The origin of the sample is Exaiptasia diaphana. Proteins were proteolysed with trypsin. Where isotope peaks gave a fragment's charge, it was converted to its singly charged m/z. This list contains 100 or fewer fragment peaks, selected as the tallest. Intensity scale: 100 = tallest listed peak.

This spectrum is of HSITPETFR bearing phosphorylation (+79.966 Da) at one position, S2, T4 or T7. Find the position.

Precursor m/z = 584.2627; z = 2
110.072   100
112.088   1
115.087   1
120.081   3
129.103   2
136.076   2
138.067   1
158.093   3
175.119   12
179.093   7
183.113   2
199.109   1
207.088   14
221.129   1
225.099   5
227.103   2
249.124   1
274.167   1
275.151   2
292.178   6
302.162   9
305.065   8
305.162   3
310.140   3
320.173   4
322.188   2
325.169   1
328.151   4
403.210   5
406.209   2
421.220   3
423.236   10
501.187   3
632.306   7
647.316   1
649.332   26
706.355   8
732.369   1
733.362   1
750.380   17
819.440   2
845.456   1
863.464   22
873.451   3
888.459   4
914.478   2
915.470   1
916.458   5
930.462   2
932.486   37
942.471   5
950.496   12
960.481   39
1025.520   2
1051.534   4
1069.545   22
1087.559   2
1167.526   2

Compatible with b(2) at 305.065, y(6) at 750.380 and y(7) at 863.464: S2. Not compatible: T4. Evidence: y(5) at 649.332, y(6) at 750.380 and y(7) at 863.464. Fits S2. Does not fit T7. Site = S2; peptide = HS(+79.97)ITPETFR.

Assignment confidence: 99%
Peak identities: 175.119 (y(1)) | 322.188 (y(2)) | 423.236 (y(3)) | 649.332 (y(5)) | 325.169 (y(5)²⁺) | 750.380 (y(6)) | 863.464 (y(7)) | 305.065 (b(2)) | 158.093 (y(1)-NH3) | 305.162 (y(2)-NH3) | 406.209 (y(3)-NH3) | 632.306 (y(5)-NH3) | 732.369 (y(6)-H2O) | 845.456 (y(7)-H2O) | 932.486 (y(8)-H3PO4) | 207.088 (b(2)-H3PO4) | 320.173 (b(3)-H3PO4) | 421.220 (b(4)-H3PO4) | 501.187 (b(4)-H2O) | 647.316 (b(6)-H3PO4) | 1167.526 (precursor) | 199.109 (internal TP) | 221.129 (internal TF-CO) | 227.103 (internal PE) | 249.124 (internal TF) | 310.140 (internal TPE-H2O) | 328.151 (internal TPE) | 110.072 (H immonium) | 112.088 (R-NH3 immonium) | 120.081 (F immonium)